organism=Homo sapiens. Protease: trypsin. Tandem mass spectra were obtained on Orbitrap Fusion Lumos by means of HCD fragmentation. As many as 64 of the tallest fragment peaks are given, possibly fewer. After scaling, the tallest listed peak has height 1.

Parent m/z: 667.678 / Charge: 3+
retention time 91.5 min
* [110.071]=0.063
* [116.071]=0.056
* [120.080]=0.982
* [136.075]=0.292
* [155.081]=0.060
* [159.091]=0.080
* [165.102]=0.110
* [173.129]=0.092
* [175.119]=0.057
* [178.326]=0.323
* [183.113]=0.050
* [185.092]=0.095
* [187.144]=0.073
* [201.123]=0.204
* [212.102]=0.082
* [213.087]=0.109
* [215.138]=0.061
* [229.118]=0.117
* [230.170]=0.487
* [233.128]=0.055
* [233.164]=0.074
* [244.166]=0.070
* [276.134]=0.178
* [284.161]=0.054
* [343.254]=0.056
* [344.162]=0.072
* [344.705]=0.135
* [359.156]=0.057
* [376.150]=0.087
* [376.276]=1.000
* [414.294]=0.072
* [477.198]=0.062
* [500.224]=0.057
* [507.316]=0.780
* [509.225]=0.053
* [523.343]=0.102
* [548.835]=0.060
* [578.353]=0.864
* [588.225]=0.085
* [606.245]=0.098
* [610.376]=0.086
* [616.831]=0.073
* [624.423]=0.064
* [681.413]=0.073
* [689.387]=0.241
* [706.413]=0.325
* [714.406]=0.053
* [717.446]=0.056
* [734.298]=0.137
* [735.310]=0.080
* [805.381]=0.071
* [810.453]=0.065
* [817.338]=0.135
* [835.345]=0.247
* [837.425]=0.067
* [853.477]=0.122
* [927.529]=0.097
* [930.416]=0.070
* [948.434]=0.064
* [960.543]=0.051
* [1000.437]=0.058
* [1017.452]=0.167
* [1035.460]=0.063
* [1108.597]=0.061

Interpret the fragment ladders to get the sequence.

The precursor at m/z 667.678, charge 3+, has a neutral mass of 2000.012 Da.

The y ladder begins at 19.018 (water plus a proton) and is read from the C-terminus:
y1 376.276: +357.258 = K(+229.16)
y2 507.316: +131.040 = M
y3 578.353: +71.037 = A
y4 706.413: +128.060 = Q
y5 853.477: +147.064 = F
From the final y ion to the full peptide (MH+): 1147.54 = a gap, not read here

b series, N-terminal end first, starting from the mass of a proton (1.007):
b2 213.087: +212.080 = maybe D + P; order not shown
b3 376.150: +163.063 = Y
b4 477.198: +101.048 = T
b5 606.245: +129.047 = E
b6 734.298: +128.053 = Q
b7 835.345: +101.047 = T
b8 948.434: +113.089 = L/I
b9 1035.460: +87.026 = S

From b 1035.460, y 853.477 and the neutral mass: 113.09 = L/I

Reading, N- to C-terminus: <gap 212.080>YTEQTLSLFQAMK[+229.1629] (unresolved stretches are given as masses). L stands for leucine or isoleucine, which have the same mass.

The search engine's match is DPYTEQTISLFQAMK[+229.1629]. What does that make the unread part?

212.080: DP, 212.080 by calculation
The peptide's calculated mass is 2000.013 Da.

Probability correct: 0.99
Assignments: imm. F 120.080 | imm. Y 136.075 | internal IS-CO 173.129 | internal IS-H2O 183.113 | a2 185.092 | internal TI-CO 187.144 | internal IS 201.123 | b2 213.087 | internal TI 215.138 | whole tag 230.170 | internal FQ 276.134 | internal TEQ 359.156 | b3 376.150 | y1 376.276 | b4 477.198 | y2 507.316 | y3 578.353 | b5-H2O 588.225 | b5 606.245 | y4-NH3 689.387 | y4 706.413 | b6 734.298 | b7-H2O 817.338 | b7 835.345 | y5 853.477 | b8-H2O 930.416 | b8 948.434 | b9-H2O 1017.452 | b9 1035.460